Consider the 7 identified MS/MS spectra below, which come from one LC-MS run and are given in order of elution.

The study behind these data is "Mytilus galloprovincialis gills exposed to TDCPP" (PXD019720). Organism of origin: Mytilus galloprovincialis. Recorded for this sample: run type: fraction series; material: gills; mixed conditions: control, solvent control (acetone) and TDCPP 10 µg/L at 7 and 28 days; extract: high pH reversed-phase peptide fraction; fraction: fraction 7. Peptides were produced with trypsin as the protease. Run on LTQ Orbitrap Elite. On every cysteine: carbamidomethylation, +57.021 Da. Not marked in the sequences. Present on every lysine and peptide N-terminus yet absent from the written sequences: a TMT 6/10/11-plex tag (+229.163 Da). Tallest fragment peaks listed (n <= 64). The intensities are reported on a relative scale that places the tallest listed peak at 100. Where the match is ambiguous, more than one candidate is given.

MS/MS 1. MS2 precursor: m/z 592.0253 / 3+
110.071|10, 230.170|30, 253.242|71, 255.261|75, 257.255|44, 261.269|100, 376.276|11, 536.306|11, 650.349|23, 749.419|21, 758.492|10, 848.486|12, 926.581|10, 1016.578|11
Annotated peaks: 376.276 [y(1)+ +K]; 536.306 [y(2)+ +C]; 650.349 [y(3)+ +N]; 749.419 [y(4)+ +V]; 848.486 [y(5)+ +V]; 1016.578 [y(7)+ +PA]; 758.492 [b(3)+ +GKN]; 926.581 [b(5)+ +PA]; 230.170 [cleaved tag]
Candidate: GKNPAVVNCK
ID confidence: 99%
PTMs: only the fixed ones
Bond coverage: 6 of 9

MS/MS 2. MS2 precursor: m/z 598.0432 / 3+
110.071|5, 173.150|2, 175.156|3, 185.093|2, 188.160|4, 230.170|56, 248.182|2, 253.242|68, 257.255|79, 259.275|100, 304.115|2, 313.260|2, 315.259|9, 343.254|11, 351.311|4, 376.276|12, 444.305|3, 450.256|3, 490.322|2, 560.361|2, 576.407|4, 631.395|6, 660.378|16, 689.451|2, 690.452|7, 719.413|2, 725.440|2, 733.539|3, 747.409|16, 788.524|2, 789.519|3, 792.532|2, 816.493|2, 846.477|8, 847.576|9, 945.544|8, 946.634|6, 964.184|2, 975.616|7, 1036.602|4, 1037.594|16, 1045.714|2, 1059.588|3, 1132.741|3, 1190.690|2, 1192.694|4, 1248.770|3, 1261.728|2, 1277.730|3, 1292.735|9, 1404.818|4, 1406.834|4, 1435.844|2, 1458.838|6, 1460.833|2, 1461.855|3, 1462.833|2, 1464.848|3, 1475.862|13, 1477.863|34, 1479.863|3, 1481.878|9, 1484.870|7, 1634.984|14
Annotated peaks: 376.276 [y(1)+ +K]; 733.539 [y(2)+ +K]; 847.576 [y(3)+ +N]; 1045.714 [y(5)+ +VV]; 1132.741 [y(6)+ +S]; 725.440 [y(9)++ +TTD]; 343.254 [b(1)+ +L]; 444.305 [b(2)+ +T]; 660.378 [b(4)+ +TD]; 747.409 [b(5)+ +S]; 846.477 [b(6)+ +V]; 945.544 [b(7)+ +V]; 1059.588 [b(8)+ +N]; 315.259 [a(1)+]; 719.413 [a(5)+]; 230.170 [cleaved tag]
Candidate: LTTDSVVNKK
ID confidence: 99%
PTMs: only the fixed ones
Bond coverage: 8 of 9

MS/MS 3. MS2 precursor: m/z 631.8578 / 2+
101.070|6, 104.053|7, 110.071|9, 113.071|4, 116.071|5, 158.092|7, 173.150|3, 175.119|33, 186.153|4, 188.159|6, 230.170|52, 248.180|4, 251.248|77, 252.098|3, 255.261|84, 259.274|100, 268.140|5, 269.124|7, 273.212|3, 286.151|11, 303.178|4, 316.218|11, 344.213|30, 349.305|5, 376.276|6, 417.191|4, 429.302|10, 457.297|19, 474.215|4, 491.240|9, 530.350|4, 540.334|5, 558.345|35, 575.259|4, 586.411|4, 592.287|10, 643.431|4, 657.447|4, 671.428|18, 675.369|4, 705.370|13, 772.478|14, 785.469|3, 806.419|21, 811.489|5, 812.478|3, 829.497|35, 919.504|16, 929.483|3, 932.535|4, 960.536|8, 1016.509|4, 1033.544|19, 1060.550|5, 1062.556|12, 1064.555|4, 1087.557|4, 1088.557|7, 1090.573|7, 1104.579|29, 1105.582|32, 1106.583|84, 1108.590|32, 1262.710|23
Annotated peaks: 175.119 [y(1)+ +R]; 303.178 [y(2)+ +Q]; 491.240 [y(4)+ +GM]; 592.287 [y(5)+ +T]; 705.370 [y(6)+ +L]; 806.419 [y(7)+ +T]; 919.504 [y(8)+ +L]; 344.213 [b(1)+ +N]; 457.297 [b(2)+ +L]; 558.345 [b(3)+ +T]; 671.428 [b(4)+ +L]; 772.478 [b(5)+ +T]; 829.497 [b(6)+ +G]; 960.536 [b(7)+ +M]; 158.092 [y(1)-NH3+]; 286.151 [y(2)-NH3+]; 417.191 [y(3)-NH3+]; 474.215 [y(4)-NH3+]; 575.259 [y(5)-NH3+]; 540.334 [b(3)-H2O+]; 811.489 [b(6)-H2O+]; 812.478 [b(6)-NH3+]; 316.218 [a(1)+]; 429.302 [a(2)+]; 530.350 [a(3)+]; 643.431 [a(4)+]; 1262.710 [parent+]; 101.070 [immonium Q]; 104.053 [immonium M]; 230.170 [cleaved tag]
Candidate: NLTLTGMQR
ID confidence: 99%
PTMs: only the fixed ones
Bond coverage: 8 of 8

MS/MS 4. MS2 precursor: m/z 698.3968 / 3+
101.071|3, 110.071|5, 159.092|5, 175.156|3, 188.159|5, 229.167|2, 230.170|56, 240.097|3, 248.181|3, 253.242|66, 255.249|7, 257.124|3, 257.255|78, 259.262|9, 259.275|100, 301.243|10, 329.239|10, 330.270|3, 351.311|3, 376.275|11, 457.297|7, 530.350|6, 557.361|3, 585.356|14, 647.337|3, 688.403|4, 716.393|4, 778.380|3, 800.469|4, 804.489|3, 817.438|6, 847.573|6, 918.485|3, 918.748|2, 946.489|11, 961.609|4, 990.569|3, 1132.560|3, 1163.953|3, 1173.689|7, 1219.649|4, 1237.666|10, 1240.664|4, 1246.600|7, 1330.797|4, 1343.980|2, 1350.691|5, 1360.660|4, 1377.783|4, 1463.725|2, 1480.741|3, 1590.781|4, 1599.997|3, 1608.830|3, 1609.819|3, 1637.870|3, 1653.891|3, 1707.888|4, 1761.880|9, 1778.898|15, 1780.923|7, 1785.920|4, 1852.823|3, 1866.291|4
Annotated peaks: 376.275 [y(1)+ +K]; 847.573 [y(3)+ +NK]; 961.609 [y(4)+ +N]; 1377.783 [y(7)+ +TEW]; 329.239 [b(1)+ +V]; 457.297 [b(2)+ +Q]; 585.356 [b(3)+ +Q]; 716.393 [b(4)+ +M]; 817.438 [b(5)+ +T]; 946.489 [b(6)+ +E]; 1132.560 [b(7)+ +W]; 1246.600 [b(8)+ +N]; 1360.660 [b(9)+ +N]; 301.243 [a(1)+]; 557.361 [a(3)+]; 688.403 [a(4)+]; 918.485 [a(6)+]; 101.071 [immonium Q]; 159.092 [immonium W]; 230.170 [cleaved tag]
Candidate: VQQMTEWNNKK
ID confidence: 99%
PTMs: only the fixed ones
Bond coverage: 10 of 10

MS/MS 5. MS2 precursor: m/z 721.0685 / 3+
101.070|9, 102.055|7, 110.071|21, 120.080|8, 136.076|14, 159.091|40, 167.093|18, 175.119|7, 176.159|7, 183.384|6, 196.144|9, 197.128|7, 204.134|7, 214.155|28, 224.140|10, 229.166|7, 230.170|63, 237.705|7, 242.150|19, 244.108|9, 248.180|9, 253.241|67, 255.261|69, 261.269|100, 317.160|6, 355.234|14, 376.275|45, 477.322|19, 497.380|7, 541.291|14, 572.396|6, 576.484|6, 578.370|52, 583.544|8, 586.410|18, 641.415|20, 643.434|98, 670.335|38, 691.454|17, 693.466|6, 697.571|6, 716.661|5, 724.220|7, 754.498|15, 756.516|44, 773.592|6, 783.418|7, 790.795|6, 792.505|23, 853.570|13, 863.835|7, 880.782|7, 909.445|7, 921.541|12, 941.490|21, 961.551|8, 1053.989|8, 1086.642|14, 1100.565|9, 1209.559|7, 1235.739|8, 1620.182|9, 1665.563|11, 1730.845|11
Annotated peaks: 376.275 [y(1)+ +K]; 477.322 [y(2)+ +T]; 578.370 [y(3)+ +T]; 691.454 [y(4)+ +I]; 792.505 [y(5)+ +T]; 921.541 [y(6)+ +E]; 541.291 [b(3)+ +SSH]; 670.335 [b(4)+ +E]; 783.418 [b(5)+ +L]; 941.490 [b(7)+ +TG]; 102.055 [immonium E]; 110.071 [immonium H]; 159.091 [immonium W]; 230.170 [cleaved tag]
Candidate: SSHELTGWIETITTK
ID confidence: 99%
PTMs: only the fixed ones
Bond coverage: 10 of 14

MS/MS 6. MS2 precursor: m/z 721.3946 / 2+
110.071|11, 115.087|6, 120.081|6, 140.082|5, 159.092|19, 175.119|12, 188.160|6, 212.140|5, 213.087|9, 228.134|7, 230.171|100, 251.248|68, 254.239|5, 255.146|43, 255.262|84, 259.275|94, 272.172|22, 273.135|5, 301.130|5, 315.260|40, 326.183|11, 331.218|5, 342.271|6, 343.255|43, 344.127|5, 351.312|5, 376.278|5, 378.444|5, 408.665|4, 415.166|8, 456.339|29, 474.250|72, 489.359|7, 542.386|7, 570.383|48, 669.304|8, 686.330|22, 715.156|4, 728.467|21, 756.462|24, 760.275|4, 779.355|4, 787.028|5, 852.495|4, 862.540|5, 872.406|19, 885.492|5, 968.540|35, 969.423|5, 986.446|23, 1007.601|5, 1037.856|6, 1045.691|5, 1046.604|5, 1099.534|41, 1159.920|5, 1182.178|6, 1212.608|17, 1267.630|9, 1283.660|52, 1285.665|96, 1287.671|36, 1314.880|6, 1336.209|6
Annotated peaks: 175.119 [y(1)+ +R]; 272.172 [y(2)+ +P]; 474.250 [y(4)+ +MA]; 686.330 [y(6)+ +PD]; 872.406 [y(7)+ +W]; 986.446 [y(8)+ +N]; 1099.534 [y(9)+ +I]; 343.255 [b(1)+ +I]; 456.339 [b(2)+ +I]; 570.383 [b(3)+ +N]; 756.462 [b(4)+ +W]; 968.540 [b(6)+ +PD]; 255.146 [y(2)-NH3+]; 326.183 [y(3)-NH3+]; 669.304 [y(6)-NH3+]; 969.423 [y(8)-NH3+]; 315.260 [a(1)+]; 542.386 [a(3)+]; 728.467 [a(4)+]; 213.087 [internal PD]; 228.134 [internal IN]; 273.135 [internal NW-CO]; 301.130 [internal NW]; 344.127 [internal PDM]; 415.166 [internal PDMA]; 159.092 [immonium W]; 230.171 [cleaved tag]
Candidate: IINWPDMAPR
ID confidence: 99%
PTMs: only the fixed ones
Bond coverage: 7 of 9

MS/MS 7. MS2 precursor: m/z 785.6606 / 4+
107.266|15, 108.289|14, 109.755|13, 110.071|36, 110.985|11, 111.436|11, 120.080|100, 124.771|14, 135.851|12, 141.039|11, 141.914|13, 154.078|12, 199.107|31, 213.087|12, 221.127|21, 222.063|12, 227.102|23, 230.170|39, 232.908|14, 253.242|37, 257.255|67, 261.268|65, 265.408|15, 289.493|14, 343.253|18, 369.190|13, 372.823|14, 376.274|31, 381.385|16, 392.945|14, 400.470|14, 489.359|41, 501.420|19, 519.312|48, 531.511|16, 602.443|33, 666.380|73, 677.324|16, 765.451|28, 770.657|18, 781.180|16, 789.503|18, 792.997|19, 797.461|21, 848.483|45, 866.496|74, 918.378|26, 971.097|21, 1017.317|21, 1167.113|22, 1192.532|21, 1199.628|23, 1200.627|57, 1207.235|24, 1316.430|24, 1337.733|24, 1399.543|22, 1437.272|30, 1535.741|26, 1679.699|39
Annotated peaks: 376.274 [y(1)+ +K]; 489.359 [y(2)+ +I]; 602.443 [y(3)+ +I]; 1200.627 [y(8)+]; 519.312 [b(3)+ +AFA]; 666.380 [b(4)+ +F]; 765.451 [b(5)+ +V]; 866.496 [b(6)+ +T]; 1199.628 [b(9)+ +FAD]; 848.483 [b(6)-H2O+]; 110.071 [immonium H]; 120.080 [immonium F]; 230.170 [cleaved tag]
Candidate: AFAFVTFADPEVSQSLCGEDHIIK
ID confidence: 90%
PTMs: only the fixed ones
Bond coverage: 9 of 23